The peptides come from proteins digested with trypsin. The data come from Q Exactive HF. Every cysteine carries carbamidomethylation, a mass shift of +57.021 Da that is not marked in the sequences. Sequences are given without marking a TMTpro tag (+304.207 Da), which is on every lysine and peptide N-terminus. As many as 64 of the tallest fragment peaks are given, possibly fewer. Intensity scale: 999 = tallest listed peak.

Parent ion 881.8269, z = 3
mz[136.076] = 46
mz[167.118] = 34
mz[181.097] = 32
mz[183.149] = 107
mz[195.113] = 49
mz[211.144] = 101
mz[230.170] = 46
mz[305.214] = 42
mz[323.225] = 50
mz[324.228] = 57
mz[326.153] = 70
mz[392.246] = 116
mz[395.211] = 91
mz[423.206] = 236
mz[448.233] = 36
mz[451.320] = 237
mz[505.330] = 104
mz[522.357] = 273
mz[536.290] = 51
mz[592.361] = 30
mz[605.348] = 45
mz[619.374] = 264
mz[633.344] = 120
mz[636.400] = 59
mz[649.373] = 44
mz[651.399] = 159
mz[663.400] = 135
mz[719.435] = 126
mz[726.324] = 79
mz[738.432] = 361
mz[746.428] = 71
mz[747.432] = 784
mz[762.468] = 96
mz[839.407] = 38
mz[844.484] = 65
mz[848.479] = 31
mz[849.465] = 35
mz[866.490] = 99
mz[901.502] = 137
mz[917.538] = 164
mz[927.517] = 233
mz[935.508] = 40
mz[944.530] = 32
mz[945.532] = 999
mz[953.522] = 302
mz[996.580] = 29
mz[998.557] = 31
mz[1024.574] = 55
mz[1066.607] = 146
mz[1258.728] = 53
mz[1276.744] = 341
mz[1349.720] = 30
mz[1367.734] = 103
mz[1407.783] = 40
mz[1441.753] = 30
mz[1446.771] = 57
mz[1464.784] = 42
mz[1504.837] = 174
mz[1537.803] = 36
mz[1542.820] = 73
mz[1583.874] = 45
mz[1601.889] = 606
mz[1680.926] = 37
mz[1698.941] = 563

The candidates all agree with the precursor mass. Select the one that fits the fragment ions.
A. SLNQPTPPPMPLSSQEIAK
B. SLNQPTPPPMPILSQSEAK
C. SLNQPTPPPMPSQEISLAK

Chosen: B (SLNQPTPPPMPILSQSEAK). b and y ions matched to peaks: 16 for A, 20 for B and 15 for C.

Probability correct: 99%
Ion assignments: PP-CO internal = 167.12, PI-CO internal = 183.15, PP internal = 195.11, PI internal = 211.14, whole tag = 305.21, PIL internal = 324.23, PPM internal = 326.15, b1+ = 392.25, PPPM internal = 423.21, y1+ = 451.32, b2+ = 505.33, y2+ = 522.36, PPMPI internal = 536.29, b3+ = 619.37, PPPMPI internal = 633.34, PPMPIL internal = 649.37, y3+ = 651.40, a4+ = 719.44, y4+ = 738.43, b4+ = 747.43, b5+ = 844.48, y5-H2O+ = 848.48, y5-NH3+ = 849.47, y5+ = 866.49, a6+ = 917.54, b6-H2O+ = 927.52, y6-H2O+ = 935.51, b6+ = 945.53, y6+ = 953.52, b7-H2O+ = 1024.57, y7+ = 1066.61, y9-H2O+ = 1258.73, y9+ = 1276.74, b10-H2O+ = 1349.72, b10+ = 1367.73, y10+ = 1407.78, b11-H2O+ = 1446.77, b11+ = 1464.78, y11+ = 1504.84, y12-H2O+ = 1583.87, y12+ = 1601.89, y13-H2O+ = 1680.93, y13+ = 1698.94